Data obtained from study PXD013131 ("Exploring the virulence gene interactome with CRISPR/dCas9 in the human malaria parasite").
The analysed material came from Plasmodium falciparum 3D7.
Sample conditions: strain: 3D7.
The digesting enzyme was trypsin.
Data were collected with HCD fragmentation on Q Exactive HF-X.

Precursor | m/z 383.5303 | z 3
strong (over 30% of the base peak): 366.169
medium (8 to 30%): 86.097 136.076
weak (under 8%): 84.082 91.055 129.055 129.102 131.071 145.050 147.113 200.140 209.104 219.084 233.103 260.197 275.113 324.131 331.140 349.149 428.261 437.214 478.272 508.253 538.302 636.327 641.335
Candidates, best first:
- AHDIAYSMIK: high
Precursor mass error: -0.4 ppm
Explained intensity: 35%
Species: Plasmodium falciparum
Observed mass: 1147.569 Da
Ions assigned:
84.082 imm(K-NH3)
86.097 imm(L/I)
129.102 y1-H2O
136.076 imm(Y)
147.113 y1
209.104 b2
260.197 y2
324.131 b3
437.214 b4
478.272 y4
508.253 b5
641.335 y5